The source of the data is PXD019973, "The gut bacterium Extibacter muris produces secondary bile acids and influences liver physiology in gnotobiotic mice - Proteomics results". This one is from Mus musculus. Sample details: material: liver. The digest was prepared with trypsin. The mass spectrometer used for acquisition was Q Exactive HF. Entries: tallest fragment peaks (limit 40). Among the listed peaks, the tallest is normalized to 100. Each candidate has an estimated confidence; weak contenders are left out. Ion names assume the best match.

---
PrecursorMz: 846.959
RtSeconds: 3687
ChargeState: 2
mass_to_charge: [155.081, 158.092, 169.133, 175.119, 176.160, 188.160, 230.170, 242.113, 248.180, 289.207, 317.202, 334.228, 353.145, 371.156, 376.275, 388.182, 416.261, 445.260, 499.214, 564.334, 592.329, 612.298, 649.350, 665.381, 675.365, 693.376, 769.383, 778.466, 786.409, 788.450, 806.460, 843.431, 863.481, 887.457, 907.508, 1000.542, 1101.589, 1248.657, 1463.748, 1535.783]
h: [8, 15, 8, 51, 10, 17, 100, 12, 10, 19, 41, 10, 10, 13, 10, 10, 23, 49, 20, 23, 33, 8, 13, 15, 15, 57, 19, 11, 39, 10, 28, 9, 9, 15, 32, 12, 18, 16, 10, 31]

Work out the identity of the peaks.
155.081: PG internal, 158.092: y1-NH3, 175.119: y1, 230.170: tag ion, 242.113: PGS internal, 289.207: a1, 317.202: b1, 371.156: PGSE internal, 416.261: y3, 445.260: b2, 499.214: PGSEQ internal, 564.334: a3, 592.329: b3, 612.298: PGSEQI internal, 665.381: a4, 675.365: b4-H2O, 693.376: b4, 769.383: y7-NH3, 778.466: a5, 786.409: y7, 788.450: b5-H2O, 806.460: b5, 887.457: y8, 907.508: b6, 1000.542: y9, 1101.589: y10, 1248.657: y11

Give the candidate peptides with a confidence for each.
1. (tmt)-SQFTITPGSEQIR (prob. 0.99)

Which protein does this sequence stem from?
Aconitate hydratase, mitochondrial (Aco2, Q99KI0), residues 412 to 424.

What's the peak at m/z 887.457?
What appears at m/z 887.457 is y8, namely the last 8 residues (TPGSEQIR), charge 1+.

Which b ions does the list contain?
b1, b2, b3, b4, b5 and b6.